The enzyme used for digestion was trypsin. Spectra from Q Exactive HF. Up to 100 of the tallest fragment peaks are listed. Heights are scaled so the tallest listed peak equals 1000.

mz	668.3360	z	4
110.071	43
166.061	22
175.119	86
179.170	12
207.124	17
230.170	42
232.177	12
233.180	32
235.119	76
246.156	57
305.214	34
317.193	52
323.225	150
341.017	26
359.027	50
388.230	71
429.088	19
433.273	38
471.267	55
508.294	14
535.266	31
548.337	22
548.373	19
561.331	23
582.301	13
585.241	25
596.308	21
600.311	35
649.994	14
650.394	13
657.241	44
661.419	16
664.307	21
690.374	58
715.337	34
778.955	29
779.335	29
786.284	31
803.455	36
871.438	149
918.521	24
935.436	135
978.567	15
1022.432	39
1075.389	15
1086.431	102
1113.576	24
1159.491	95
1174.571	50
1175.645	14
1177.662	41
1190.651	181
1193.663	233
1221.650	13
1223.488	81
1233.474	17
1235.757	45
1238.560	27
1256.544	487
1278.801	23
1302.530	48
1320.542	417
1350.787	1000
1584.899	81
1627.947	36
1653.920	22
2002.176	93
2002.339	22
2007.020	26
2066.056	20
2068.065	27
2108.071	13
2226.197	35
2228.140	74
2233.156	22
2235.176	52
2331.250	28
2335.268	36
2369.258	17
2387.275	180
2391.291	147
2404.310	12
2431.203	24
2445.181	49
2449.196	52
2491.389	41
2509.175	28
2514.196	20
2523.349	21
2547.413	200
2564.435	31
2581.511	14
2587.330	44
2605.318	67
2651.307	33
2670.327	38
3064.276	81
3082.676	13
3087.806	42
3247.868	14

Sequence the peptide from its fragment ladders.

Neutral precursor mass: 2669.315 Da, from m/z 668.3360 at charge 4+.

y series, C-terminal residue first, counted from water plus a proton (19.018):
y1 175.119: +156.101 = R
y2 246.156: +71.037 = A
y3 317.193: +71.037 = A
y4 388.230: +71.037 = A
y5 535.266: +147.036 = M(+15.99)
y6 664.307: +129.041 = E
y7 779.335: +115.028 = D
y8 935.436: +156.101 = R
y9 1086.431: +150.995 = C(+47.98)
y10 1223.488: +137.057 = H
y11 1320.542: +97.054 = P
From: last y ion; to: whole peptide (MH+); difference: 1349.78 = residues left unassigned

Starting from a proton (1.007), the b series reads from the N-terminus:
b1 433.273: +432.266 = Q with the terminal +304.21
b2 561.331: +128.058 = Q
b3 690.374: +129.043 = E
b4 803.455: +113.081 = L/I
b5 1235.757: +432.302 = K(+304.21)
b6 1350.787: +115.030 = D
b8 1584.899: +234.112 = tentatively A + Y, or F + S, or H + P, order unknown
b ion 2007.020: +422.121 = residues left unassigned

With a calculated mass of 2669.315 Da, [TMTpro]-QQELK[TMTpro]DPHC[Trioxidation]RDEM[Oxidation]AAAR is the matched peptide. The mass differences alone cannot distinguish L from I.

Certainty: 90%
Peaks accounted for: 110.071 -> immonium H; 175.119 -> y_1+; 246.156 -> y_2+; 305.214 -> tag ion; 317.193 -> y_3+; 388.230 -> y_4+; 433.273 -> b_1+; 471.267 -> y_5-CH4SO+; 535.266 -> y_5+; 561.331 -> b_2+; 600.311 -> y_6-CH4SO+; 657.241 -> int(PHC[Trioxidation]RD); 661.419 -> int(LK[TMTpro]D); 664.307 -> y_6+; 690.374 -> b_3+; 715.337 -> y_7-CH4SO+; 779.335 -> y_7+; 786.284 -> int(PHC[Trioxidation]RDE); 803.455 -> b_4+; 871.438 -> y_8-CH4SO+; 935.436 -> y_8+; 1022.432 -> y_9-CH4SO+; 1086.431 -> y_9+; 1159.491 -> y_10-CH4SO+; 1223.488 -> y_10+; 1235.757 -> b_5+; 1256.544 -> y_11-CH4SO+; 1302.530 -> y_11-H2O+; 1320.542 -> y_11+; 1350.787 -> b_6+; 1584.899 -> b_8+; 2007.020 -> b_11+; 2670.327 -> prec+